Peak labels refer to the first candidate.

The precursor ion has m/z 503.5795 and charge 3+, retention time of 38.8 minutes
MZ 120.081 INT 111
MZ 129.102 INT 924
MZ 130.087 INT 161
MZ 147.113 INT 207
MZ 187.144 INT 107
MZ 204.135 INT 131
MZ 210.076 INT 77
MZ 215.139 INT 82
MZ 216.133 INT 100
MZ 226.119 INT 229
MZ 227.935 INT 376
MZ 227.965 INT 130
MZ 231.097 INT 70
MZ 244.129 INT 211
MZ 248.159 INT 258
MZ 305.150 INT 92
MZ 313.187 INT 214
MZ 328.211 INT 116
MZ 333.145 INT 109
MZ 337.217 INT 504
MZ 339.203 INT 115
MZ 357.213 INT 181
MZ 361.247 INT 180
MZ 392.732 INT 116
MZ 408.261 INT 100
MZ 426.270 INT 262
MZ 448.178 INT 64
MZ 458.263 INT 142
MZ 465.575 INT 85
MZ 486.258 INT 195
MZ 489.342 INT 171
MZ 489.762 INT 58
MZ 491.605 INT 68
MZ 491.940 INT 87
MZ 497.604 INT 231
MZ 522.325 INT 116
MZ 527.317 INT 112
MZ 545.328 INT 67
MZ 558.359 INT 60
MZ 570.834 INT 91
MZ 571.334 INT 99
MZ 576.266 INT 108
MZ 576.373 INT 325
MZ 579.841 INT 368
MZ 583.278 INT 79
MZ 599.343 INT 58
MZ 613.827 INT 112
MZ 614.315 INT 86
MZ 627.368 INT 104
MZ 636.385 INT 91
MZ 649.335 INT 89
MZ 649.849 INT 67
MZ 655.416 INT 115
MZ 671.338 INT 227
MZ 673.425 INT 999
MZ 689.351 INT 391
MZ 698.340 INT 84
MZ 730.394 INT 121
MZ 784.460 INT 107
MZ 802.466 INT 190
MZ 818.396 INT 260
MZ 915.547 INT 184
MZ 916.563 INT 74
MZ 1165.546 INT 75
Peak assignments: [(147.113, "y1"), (204.135, "y2"), (730.394, "y6"), (1165.546, "y9"), (583.278, "y9^2"), (215.139, "b2"), (129.102, "y1-H2O"), (130.087, "y1-NH3"), (187.144, "a2"), (120.081, "imm F")]
Candidate sequences:
* ITEFC[Carbamidomethyl]QHFLEGK 0.90
Mods: carbamidomethylation on C5 | Molecular formula: C68H101N17O20S | Calculated mass: 1507.7129 Da | Precursor error: +2.5 ppm | Backbone bonds with an ion: 5 of 11 | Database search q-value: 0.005 | Protein: Protein disulfide-isomerase (P4HB, G5BJ77) | Position in protein: 341-352 | Protein's organism: Heterocephalus glaber | Observed mass: 1507.717 Da

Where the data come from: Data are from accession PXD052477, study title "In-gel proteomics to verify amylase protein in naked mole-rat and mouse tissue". The study covers Mus musculus and Heterocephalus glaber. Tissue homogenized in RIPA, SDS-PAGE, gel bands (22-65 kDa) excised, reduced, alkylated, trypsin digested, StageTip cleanup; nanoLC C18 on Orbitrap Exploris 480 with FAIMS (-40/-60 V), DDA top 12. Sample details: extract: in-gel tryptic digest. The protein sample was treated with trypsin for digestion. Mass spectrometer Orbitrap Exploris 480, fragmentation HCD.